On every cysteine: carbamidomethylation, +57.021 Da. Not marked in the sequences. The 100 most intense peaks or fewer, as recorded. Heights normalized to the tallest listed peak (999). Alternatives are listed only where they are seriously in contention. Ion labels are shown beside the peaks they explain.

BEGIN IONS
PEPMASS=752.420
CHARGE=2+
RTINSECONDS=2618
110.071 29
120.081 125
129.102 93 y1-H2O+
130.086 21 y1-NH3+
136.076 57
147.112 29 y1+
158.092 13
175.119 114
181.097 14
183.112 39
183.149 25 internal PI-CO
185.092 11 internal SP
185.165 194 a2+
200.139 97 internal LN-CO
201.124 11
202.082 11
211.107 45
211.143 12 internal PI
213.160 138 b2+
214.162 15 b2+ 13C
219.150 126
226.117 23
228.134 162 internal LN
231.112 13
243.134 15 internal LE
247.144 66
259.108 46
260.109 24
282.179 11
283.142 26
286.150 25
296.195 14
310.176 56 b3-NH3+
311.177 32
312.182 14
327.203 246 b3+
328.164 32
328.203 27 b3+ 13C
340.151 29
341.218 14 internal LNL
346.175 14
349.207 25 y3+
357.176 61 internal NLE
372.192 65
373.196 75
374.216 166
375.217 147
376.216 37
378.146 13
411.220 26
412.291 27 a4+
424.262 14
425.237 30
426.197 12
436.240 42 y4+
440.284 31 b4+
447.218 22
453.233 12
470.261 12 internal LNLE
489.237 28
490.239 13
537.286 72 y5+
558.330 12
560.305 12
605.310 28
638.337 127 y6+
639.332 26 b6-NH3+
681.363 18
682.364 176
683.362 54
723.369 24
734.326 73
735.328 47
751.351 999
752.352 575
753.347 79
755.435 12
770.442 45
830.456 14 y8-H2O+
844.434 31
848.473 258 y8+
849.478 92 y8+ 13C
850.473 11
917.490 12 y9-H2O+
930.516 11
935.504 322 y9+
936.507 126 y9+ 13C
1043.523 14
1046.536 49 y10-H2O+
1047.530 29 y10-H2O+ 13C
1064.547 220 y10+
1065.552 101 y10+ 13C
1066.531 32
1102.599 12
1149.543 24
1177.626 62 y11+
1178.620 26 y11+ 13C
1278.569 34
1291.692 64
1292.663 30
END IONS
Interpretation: VLNLESPITTSTTK (confidence 0.99)
Chemical formula: C65H114N16O24 | Calculated mass: 1502.8192 Da | Cleavages seen: 10 of 13 | Observed mass: 1502.825 Da

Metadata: The sample originates from Homo sapiens. Fragmentation used: HCD.